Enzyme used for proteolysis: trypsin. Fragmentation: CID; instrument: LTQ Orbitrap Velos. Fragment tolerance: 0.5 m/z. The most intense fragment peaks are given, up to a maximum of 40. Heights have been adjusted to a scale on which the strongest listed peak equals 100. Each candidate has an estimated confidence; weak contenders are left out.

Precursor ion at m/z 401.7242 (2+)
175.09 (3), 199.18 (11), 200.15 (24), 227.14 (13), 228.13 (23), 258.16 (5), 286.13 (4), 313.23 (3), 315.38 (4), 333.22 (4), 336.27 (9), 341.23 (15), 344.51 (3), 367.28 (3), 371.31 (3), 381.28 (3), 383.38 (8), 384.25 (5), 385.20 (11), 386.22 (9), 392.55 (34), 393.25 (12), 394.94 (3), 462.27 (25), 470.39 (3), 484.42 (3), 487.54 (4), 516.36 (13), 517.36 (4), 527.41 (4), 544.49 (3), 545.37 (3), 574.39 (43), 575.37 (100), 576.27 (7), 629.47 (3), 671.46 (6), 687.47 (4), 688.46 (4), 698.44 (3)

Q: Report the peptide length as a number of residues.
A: The peptide has 7 residues.

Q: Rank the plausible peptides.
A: NLLEASR
ID confidence: very likely, 95%
Runners-up: none close

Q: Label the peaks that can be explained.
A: 175.09 [y1] | 333.22 [y3] | 462.27 [y4] | 575.37 [y5] | 228.13 [b2] | 341.23 [b3] | 470.39 [b4] | 671.46 [y6-NH3] | 200.15 [a2] | 313.23 [a3] | 392.55 [parent-H2O++] | 576.27 [y5 13C]

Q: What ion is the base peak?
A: Assignment for m/z 575.37: y5, i.e. the last 5 residues (LEASR), charge 1+.